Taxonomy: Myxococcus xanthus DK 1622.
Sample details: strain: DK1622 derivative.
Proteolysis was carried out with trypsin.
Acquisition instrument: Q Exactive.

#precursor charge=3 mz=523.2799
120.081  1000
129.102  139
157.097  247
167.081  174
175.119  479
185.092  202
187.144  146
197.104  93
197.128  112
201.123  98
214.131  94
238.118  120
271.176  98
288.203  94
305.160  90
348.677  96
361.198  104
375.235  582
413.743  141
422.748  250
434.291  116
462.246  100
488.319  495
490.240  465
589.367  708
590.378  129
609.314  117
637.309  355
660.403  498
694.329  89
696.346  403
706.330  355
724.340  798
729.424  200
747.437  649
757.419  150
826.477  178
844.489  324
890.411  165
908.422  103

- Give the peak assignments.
  120.081 imm F
157.097 int SP-CO
167.081 int SP-H2O
175.119 y1
185.092 int SP
197.104 b2-NH3
201.123 int LS
214.131 b2
271.176 y2-NH3
288.203 y2
361.198 b3
375.235 y3
413.743 y8-H2O 2+
422.748 y8 2+
462.246 a4
488.319 y4
490.240 b4
589.367 y5
609.314 a5
637.309 b5
660.403 y6
696.346 a6
706.330 b6-H2O
724.340 b6
729.424 y7-H2O
747.437 y7
826.477 y8-H2O
844.489 y8
890.411 b8-H2O
908.422 b8

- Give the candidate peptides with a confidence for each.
  GRFEFSPSATLSLR 99%

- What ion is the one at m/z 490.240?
  What appears at m/z 490.240 is b4, namely the first 4 residues (GRFE), charge 1+.

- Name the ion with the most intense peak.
  Peak m/z 120.081 -> imm F: the immonium ion of phenylalanine.

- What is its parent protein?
  Outer membrane beta-barrel domain-containing protein (MXAN_2540, Q1D9B4), residues 59 to 72.